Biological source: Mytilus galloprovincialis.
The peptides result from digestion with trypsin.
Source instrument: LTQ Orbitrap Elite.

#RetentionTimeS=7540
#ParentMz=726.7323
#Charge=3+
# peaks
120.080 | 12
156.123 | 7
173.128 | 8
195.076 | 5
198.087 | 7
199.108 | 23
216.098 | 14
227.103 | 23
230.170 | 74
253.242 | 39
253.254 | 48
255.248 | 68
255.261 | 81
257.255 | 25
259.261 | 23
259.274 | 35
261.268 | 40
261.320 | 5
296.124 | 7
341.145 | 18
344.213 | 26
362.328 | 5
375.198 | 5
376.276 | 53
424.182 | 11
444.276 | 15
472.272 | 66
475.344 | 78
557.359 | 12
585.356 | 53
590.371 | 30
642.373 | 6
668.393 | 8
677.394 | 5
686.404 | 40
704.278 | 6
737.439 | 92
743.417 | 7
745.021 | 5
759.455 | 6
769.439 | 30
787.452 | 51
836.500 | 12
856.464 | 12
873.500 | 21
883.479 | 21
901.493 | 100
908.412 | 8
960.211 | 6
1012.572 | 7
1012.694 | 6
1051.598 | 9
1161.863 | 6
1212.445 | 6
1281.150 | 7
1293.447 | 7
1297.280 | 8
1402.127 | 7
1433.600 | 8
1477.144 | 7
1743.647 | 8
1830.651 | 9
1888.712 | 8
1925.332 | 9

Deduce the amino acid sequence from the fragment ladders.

Precursor m/z 726.7323, charge 3+, neutral mass 2177.175 Da.

y ions: C-terminus first, starting mass water plus a proton (19.018):
y1 376.276: +357.258 = K(+229.16)
y2 475.344: +99.068 = V
y3 590.371: +115.027 = D
y4 737.439: +147.068 = F
y5 836.500: +99.061 = V
y7 1051.598: +215.098 = a gap that fits N + T, or Q + S (order open)
The last y ion falls 1126.58 short of MH+, which corresponds to an open gap

b series | from N-terminus | start H+ (1.007):
b1 344.213: +343.206 = N with the terminal +229.16
b2 472.272: +128.059 = Q
b3 585.356: +113.084 = L/I
b4 686.404: +101.048 = T
b5 787.452: +101.048 = T
b6 901.493: +114.041 = N

The complement of y 1051.598 lies 226.10 from b 901.493: a gap that fits E + P (order open)

These steps get as far as (+229.16)-NQLTTN[226.10 Da][215.098 Da]VFDVK(+229.16), leaving the gaps open. L is written for L/I.

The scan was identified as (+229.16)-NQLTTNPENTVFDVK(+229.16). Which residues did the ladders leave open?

226.10: PE, 226.095 by calculation
215.098: NT, 215.091 by calculation
Calculated mass 2177.173 Da; observed 2177.175 Da.

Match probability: 0.99
Fragment matches: immonium F (120.080) | int. TN-H2O (198.087) | int. PE-CO (199.108) | int. TN (216.098) | int. PE (227.103) | intact tag (230.170) | int. NPE (341.145) | b1 (344.213) | y1 (376.276) | a2 (444.276) | b2 (472.272) | y2 (475.344) | a3 (557.359) | b3 (585.356) | y3 (590.371) | b4-H2O (668.393) | b4 (686.404) | y4 (737.439) | a5 (759.455) | b5-H2O (769.439) | b5 (787.452) | y5 (836.500) | a6 (873.500) | b6-H2O (883.479) | b6 (901.493) | y7 (1051.598)